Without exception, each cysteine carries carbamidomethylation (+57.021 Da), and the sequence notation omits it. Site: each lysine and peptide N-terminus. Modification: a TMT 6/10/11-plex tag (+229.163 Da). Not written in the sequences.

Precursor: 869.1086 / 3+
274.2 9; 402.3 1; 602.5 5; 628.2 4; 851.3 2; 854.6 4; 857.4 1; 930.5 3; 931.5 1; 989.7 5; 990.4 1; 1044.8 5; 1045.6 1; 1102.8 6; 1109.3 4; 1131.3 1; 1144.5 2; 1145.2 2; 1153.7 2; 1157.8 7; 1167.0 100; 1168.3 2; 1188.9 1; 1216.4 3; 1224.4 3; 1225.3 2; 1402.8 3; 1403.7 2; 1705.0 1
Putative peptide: ATPEPSSTLSSDTVSRLEEDVR [90%]
PTMs: only the fixed ones; Elemental formula: C105[13C]4H182N29[15N]O43; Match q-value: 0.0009; Organism: Rattus norvegicus
Peak labels:
274.2 → y2
602.5 → y10^2
989.7 → y18^2
402.3 → b2
628.2 → b4
1402.8 → b12
1044.8 → b18^2
1109.3 → b19^2
1167.0 → b20^2
1216.4 → b21^2
1157.8 → b20-H2O^2
1403.7 → b12 13C

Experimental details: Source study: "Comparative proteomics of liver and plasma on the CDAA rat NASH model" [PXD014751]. Sample origin: Rattus norvegicus. Conditions of this sample: strain: Han Wistar (RjHan:WI); time: 12 weeks on diet; diet: CDAA and CSAA animals mixed in one TMT plex. Proteins were subjected to digestion with trypsin. Mass spectrometer: Orbitrap Fusion Lumos. Fragmentation method: CID. Fragment tolerance: 0.5 m/z.